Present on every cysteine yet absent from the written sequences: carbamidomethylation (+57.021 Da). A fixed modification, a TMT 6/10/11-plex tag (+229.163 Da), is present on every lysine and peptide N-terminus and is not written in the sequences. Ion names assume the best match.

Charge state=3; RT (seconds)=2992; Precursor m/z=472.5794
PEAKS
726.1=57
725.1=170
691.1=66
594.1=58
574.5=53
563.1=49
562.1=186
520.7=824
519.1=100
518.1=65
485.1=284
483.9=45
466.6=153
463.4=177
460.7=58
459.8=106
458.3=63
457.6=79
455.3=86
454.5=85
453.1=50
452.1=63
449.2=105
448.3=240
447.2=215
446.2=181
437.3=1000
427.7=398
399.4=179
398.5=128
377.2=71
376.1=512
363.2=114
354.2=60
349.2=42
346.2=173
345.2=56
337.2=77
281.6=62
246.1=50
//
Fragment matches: y1 (376.1), y2 (447.2), y3 (562.1), y3²⁺ (281.6), y4 (691.1), y4²⁺ (346.2), y6²⁺ (455.3), b3 (594.1), b4 (725.1), b4²⁺ (363.2), b5²⁺ (427.7), b6²⁺ (485.1), b7²⁺ (520.7), y6-H2O²⁺ (446.2), precursor-H2O³⁺ (466.6), y1 isotope (377.2), y3 isotope (563.1), b4 isotope (726.1)
Interpretation: YNSMEDAK
Match confidence: high
Modified residues: only the fixed ones
Chemical formula: C55[13C]8H100N12[15N]2O20S
Calculated mass: 1414.7168 Da
Precursor mass error: -0.3 ppm
Explained intensity: 56%
Bonds covered: 6 of 7
Source protein: Thioredoxin domain-containing protein 5 (Txndc5, Q91W90)
Precursor neutral mass: 1414.716 Da
Order not shown by the fragments: Y1-N2

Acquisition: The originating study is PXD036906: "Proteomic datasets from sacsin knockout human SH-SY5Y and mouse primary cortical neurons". Sample: Mus musculus. Proteolysis was carried out with trypsin. For these spectra the fragmentation method was CID. Fragment tolerance: 0.5 m/z.